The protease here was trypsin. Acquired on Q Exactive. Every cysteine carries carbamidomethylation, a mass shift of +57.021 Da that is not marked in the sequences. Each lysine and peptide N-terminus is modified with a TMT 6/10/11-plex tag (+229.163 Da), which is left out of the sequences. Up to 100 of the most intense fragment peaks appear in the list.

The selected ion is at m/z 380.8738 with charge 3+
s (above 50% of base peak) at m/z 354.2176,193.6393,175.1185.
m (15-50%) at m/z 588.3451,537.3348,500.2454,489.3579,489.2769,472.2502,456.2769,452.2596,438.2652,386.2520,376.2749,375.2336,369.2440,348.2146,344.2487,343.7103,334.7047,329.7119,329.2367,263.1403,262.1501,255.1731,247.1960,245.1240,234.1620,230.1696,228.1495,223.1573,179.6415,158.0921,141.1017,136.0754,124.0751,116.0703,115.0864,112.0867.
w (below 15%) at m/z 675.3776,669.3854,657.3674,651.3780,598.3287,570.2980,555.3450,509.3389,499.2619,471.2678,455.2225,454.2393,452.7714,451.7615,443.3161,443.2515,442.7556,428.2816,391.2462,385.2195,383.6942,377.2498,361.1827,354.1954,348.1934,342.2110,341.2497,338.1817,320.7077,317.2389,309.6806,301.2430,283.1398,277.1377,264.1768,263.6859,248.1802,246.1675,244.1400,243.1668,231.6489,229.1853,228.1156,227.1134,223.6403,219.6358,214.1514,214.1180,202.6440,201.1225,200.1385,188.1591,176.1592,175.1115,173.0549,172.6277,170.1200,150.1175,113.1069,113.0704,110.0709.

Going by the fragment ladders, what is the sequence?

Precursor neutral mass is 1139.600 Da (m/z 380.8738, charge state 3+).

y ladder as read from the C-terminus, with water plus a proton (19.018) as the base:
y1 175.1185: +156.1007 = R
y2 262.1501: +87.0316 = S
y3 375.2336: +113.0835 = L/I
y4 489.2769: +114.0433 = N
y5 588.3451: +99.0682 = V
Subtracting the last y ion from MH+: 552.26 = a gap that could be C(+57.02) + Y, after taking off the terminal +229.16

From these steps alone: <552.26>VNLSR. Read L as L or I.

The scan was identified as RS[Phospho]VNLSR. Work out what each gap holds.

[TMT6plex]-RS[Phospho] accounts for the 552.26 gap (calc. 552.262).
The whole peptide comes to 1139.602 Da, against 1139.600 measured.

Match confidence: secure
Peak annotations: b1^2+ (193.6393) | y1 (175.1185) | b2-H3PO4^2+ (228.1495) | y2 (262.1501) | tag ion (230.1696) | y4-NH3 (472.2502) | y4 (489.2769) | y1-NH3 (158.0921) | precursor-H3PO4^3+ (348.2146) | imm(R-NH3) (112.0867) | y3 (375.2336) | y5 (588.3451) | b4-H3PO4^2+ (334.7047) | y2-NH3 (245.1240) | y6-H3PO4 (657.3674) | b2^2+ (277.1377) | y4-H2O (471.2678) | b4^2+ (383.6942) | b5-H3PO4^2+ (391.2462) | y2-H2O (244.1400)